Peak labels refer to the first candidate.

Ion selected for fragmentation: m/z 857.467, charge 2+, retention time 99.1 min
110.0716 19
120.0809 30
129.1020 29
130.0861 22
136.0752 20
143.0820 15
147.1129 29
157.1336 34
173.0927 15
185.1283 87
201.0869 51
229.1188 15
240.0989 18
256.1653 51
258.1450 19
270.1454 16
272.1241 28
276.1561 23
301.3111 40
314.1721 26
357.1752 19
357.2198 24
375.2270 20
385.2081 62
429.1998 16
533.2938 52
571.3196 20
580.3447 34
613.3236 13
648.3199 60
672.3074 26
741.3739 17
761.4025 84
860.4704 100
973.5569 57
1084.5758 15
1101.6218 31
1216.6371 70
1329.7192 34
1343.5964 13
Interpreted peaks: 147.1129: y1 +K, 276.1561: y2 +E, 375.2270: y3 +V, 533.2938: y5 +SA, 648.3199: y6 +D, 761.4025: y7 +I, 860.4704: y8 +V, 973.5569: y9 +L, 1101.6218: y10 +Q, 1216.6371: y11 +D, 1329.7192: y12 +L, 185.1283: b2 +LA, 256.1653: b3 +A, 385.2081: b4 +E, 613.3236: b6 +LD, 741.3739: b7 +Q, 129.1020: y1-H2O, 130.0861: y1-NH3, 258.1450: y2-H2O, 1084.5758: y10-NH3, 157.1336: a2, 143.0820: internal AA, 173.0927: internal AE-CO, 201.0869: internal AE, 229.1188: internal LD, 272.1241: internal AAE, 314.1721: internal AEL, 357.1752: internal LDQ, 429.1998: internal AELD
Candidate: LAAELDQLVIDSAVEK
How sure: high, 99%
Modified residues: none; Molecular formula: C75H128N18O27; Matched intensity: 81%; Protein match: Arf-GAP with coiled-coil, ANK repeat and PH domain-containing protein (Acap3, Q6NXL5); Position in protein: 218-233; Precursor neutral mass: 1712.919 Da; Residues whose order the peaks leave open: L1-A2, S12-A13

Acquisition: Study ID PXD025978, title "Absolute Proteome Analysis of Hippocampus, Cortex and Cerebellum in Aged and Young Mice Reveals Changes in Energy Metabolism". The biological material was derived from Mus musculus. Sample details: strain: C57BL/10J; extract: SDS lysate, MED FASP LysC and trypsin digest. The proteins underwent trypsin digestion. Which instrument and fragmentation? Q Exactive HF and HCD.